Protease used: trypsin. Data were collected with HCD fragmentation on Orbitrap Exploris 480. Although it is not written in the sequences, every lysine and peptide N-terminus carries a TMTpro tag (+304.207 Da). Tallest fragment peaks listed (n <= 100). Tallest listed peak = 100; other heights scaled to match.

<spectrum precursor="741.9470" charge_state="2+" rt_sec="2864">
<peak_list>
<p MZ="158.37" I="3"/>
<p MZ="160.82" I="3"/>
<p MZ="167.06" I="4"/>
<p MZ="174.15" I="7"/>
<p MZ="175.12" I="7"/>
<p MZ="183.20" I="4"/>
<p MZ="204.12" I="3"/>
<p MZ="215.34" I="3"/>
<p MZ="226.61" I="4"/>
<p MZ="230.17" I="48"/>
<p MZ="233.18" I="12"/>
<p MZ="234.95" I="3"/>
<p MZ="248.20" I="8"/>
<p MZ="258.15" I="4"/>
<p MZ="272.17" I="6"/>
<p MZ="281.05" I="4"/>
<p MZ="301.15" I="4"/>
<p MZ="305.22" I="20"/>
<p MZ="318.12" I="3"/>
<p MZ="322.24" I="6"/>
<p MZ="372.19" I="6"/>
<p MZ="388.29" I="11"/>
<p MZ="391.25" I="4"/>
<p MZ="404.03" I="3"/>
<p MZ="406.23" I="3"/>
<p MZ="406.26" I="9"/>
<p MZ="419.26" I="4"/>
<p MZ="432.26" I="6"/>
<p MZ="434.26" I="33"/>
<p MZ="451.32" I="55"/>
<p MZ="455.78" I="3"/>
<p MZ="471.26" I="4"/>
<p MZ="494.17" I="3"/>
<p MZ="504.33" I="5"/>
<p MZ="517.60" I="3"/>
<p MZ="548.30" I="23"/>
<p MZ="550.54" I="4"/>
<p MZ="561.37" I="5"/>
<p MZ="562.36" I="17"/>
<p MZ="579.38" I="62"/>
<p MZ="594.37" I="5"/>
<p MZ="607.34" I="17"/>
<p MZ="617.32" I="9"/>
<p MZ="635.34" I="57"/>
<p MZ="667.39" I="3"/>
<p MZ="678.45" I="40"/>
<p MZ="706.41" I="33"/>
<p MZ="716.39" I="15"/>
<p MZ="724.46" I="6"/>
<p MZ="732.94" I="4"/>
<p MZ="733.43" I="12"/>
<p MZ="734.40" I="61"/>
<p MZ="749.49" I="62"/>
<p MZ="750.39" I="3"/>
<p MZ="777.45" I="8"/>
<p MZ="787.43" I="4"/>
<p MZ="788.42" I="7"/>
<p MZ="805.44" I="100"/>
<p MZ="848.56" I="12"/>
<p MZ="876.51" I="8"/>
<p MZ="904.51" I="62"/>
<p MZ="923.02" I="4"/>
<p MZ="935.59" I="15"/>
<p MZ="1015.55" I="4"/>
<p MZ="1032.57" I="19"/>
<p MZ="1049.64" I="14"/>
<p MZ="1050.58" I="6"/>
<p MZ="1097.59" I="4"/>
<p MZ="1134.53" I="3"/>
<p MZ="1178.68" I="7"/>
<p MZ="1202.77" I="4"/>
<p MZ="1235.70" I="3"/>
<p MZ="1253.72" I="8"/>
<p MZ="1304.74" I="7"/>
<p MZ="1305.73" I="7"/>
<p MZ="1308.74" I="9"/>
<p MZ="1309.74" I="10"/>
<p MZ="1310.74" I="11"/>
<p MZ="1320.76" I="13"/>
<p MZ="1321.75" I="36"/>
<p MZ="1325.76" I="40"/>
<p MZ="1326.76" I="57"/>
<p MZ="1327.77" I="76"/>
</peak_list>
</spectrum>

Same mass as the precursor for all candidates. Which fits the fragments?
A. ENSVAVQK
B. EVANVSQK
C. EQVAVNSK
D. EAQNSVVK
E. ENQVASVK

Answer: A, ENSVAVQK.

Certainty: almost certain
Labelled peaks:
258.15  internal SVA
301.15  internal NSV
305.22  cleaved tag
372.19  internal NSVA
406.26  a1
434.26  b1
451.32  y1
548.30  b2
561.37  y2-H2O
562.36  y2-NH3
579.38  y2
607.34  a3
617.32  b3-H2O
635.34  b3
678.45  y3
706.41  a4
716.39  b4-H2O
732.94  precursor-H2O++
733.43  precursor-NH3++
734.40  b4
749.49  y4
777.45  a5
787.43  b5-H2O
788.42  b5-NH3
805.44  b5
848.56  y5
876.51  a6
904.51  b6
935.59  y6
1015.55  b7-NH3
1032.57  b7
1049.64  y7